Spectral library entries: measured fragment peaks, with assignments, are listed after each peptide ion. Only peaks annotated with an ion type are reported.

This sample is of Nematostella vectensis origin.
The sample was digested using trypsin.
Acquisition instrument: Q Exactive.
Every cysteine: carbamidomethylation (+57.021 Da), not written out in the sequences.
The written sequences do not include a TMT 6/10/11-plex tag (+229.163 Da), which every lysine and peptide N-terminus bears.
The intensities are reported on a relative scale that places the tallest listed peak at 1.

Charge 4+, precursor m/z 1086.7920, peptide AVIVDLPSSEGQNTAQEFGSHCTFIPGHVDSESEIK
[101.071, 0.06] <imm. Q>
[110.071, 0.47] <imm. H>
[185.092, 0.05] <internal PS>
[216.097, 0.08] <internal NT>
[230.170, 0.23] <whole tag>
[292.140, 0.12] <internal PGH>
[301.206, 0.17] <b1>
[376.275, 0.38] <y1>
[391.207, 0.07] <internal PGHV>
[400.275, 0.22] <b2>
[489.359, 0.19] <y2>
[506.234, 0.08] <internal PGHVD>
[513.358, 0.28] <b3>
[586.246, 0.05] <internal PSSEGQ>
[612.426, 0.22] <b4>
[618.403, 0.08] <y3>
[705.431, 0.25] <y4>
[727.452, 1.00] <b5>
[834.477, 0.08] <y5>
[840.536, 0.94] <b6>
[921.506, 0.24] <y6>
[1024.620, 0.09] <b8>
[1036.532, 0.35] <y7>
[1111.648, 0.04] <b9>
[1135.599, 0.20] <y8>
[1240.692, 0.10] <b10>
[1272.659, 0.14] <y9>
[1297.710, 0.06] <b11>
[1329.673, 0.05] <y10>
[1408.720, 0.07] <y11-H2O>
[1425.764, 0.05] <b12>
[1426.733, 0.74] <y11>
[1459.701, 0.04] <b25 2+>
[1539.814, 0.07] <b13>
[1622.857, 0.05] <b14-H2O>
[2376.136, 0.04] <y19>
[2788.308, 0.06] <b24-NH3>
[2805.320, 0.06] <b24>
Chance of being right: 0.99

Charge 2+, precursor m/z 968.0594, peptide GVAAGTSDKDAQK
[230.169, 1.00] <whole tag>
[287.191, 0.26] <b1>
[358.264, 0.17] <a2>
[376.275, 0.33] <y1>
[386.259, 0.36] <b2>
[429.302, 0.06] <a3>
[457.296, 0.37] <b3>
[504.334, 0.08] <y2>
[528.333, 0.30] <b4>
[575.370, 0.80] <y3>
[585.354, 0.09] <b5>
[686.404, 0.08] <b6>
[690.397, 0.08] <y4>
[704.394, 0.10] <y9 2+>
[716.393, 0.07] <b11 2+>
[739.911, 0.08] <y10 2+>
[773.432, 0.07] <b7>
[775.431, 0.10] <y11 2+>
[780.425, 0.14] <b12 2+>
[824.968, 0.08] <y12 2+>
[888.460, 0.39] <b8>
[1047.652, 0.42] <y5>
[1162.683, 0.07] <y6>
[1350.756, 0.06] <y8>
[1360.743, 0.92] <b10>
[1407.777, 0.20] <y9>
[1431.778, 0.06] <b11>
[1478.812, 0.19] <y10>
[1549.853, 0.19] <y11>
[1559.833, 0.13] <b12>
Chance of being right: 0.99

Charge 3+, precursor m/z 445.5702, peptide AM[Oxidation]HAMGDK
[104.053, 0.10] <imm. M>
[110.071, 0.61] <imm. H>
[175.089, 0.08] <internal AM-CO>
[203.084, 0.02] <internal AM>
[209.102, 0.01] <internal HA>
[230.169, 0.25] <whole tag>
[273.211, 0.03] <a1>
[301.206, 0.10] <b1>
[376.274, 0.33] <y1>
[384.243, 0.24] <b2-CH4SO>
[448.241, 0.21] <b2>
[491.300, 0.09] <y2>
[521.301, 0.63] <b3-CH4SO>
[548.321, 0.49] <y3>
[557.304, 1.00] <a3>
[585.298, 0.68] <b3>
[592.337, 0.19] <b4-CH4SO>
[628.340, 0.07] <a4>
[656.335, 0.14] <b4>
[679.361, 0.33] <y4>
[750.398, 0.10] <y5>
[887.456, 0.02] <y6>
Chance of being right: 0.99

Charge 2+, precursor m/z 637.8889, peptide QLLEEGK
[102.055, 0.04] <imm. E>
[230.169, 1.00] <whole tag>
[330.232, 0.11] <a1>
[358.227, 0.33] <b1>
[376.274, 0.17] <y1>
[433.296, 0.16] <y2>
[443.315, 0.04] <a2>
[471.310, 0.15] <b2>
[562.337, 0.08] <y3>
[584.393, 0.09] <b3>
[691.380, 0.08] <y4>
[713.433, 0.05] <b4>
[804.465, 0.07] <y5>
[917.537, 0.04] <y6>
Chance of being right: 0.99